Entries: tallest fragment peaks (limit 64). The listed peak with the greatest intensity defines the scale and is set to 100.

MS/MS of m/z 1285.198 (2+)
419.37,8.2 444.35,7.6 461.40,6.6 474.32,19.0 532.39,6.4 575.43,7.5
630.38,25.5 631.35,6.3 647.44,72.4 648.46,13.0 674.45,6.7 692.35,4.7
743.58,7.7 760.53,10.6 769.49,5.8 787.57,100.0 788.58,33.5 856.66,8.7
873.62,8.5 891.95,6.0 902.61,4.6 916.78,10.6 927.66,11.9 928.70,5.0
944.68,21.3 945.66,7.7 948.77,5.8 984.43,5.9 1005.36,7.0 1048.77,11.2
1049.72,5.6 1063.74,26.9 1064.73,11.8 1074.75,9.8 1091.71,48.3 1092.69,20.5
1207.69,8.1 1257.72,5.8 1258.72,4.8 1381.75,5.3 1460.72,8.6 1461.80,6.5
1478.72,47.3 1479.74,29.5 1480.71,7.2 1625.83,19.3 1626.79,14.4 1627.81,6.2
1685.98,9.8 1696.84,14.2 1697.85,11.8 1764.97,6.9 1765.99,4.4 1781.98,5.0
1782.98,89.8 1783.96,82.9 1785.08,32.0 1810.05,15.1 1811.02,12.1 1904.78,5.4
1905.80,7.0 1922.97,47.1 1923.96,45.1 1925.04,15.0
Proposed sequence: [iTRAQ8plex]-RADILAFPSSGFTDLAEIVSR
Certainty: 0.99
Close rivals: n/a
PTMs: an iTRAQ 8-plex tag on the N-terminus
Elemental formula: C108[13C]7H185N30[15N]O35
Intensity explained: 85%
Bonds covered: 13 of 20
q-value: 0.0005
From protein: Patatin-like phospholipase domain containing 6 (Pnpla6, M0R715)
Observed mass: 2568.381 Da
Stretches of unproven order: G11-T13, A16-E17, I18-R21
Marked peaks:
y_7: 787.57
b_14: 1782.98
b_14 isotope: 1783.96
b_3: 647.44
b_7: 1091.71
y_14: 1478.72
y_18: 1922.97
y_18 isotope: 1923.96
y_7 isotope: 788.58
y_14 isotope: 1479.74
a_7: 1063.74
b_3-17: 630.38
b_6: 944.68
b_7 isotope: 1092.69
y_15: 1625.83
y_4: 474.32
y_17: 1810.05
y_15 isotope: 1626.79
y_16: 1696.84
b_3 isotope: 648.46
y_17 isotope: 1811.02
b_6-17: 927.66
y_16 isotope: 1697.85
b_17^2: 1048.77
b_4: 760.53
a_6: 916.78
b_7-17: 1074.75
b_5-17: 856.66
y_14-18: 1460.72
b_5: 873.62
y_11: 1207.69
b_4-17: 743.58
b_6 isotope: 945.66
b_14-18: 1764.97
y_6: 674.45
b_1: 461.40
b_2: 532.39
b_3-17 isotope: 631.35
y_7-18: 769.49
b_9-18: 1257.72
b_15^2: 948.77
y_13: 1381.75
b_6-17 isotope: 928.70
y_8: 902.61

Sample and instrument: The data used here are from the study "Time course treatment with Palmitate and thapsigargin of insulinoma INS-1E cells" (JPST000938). organism=Rattus rattus. Recorded for this sample: material: INS-1E insulinoma cells; strain: INS-1E. Proteolysis was carried out with trypsin. Note that the data were acquired on LTQ Orbitrap Velos with CID fragmentation. Fragment masses are of low resolution, good to about 0.5 m/z.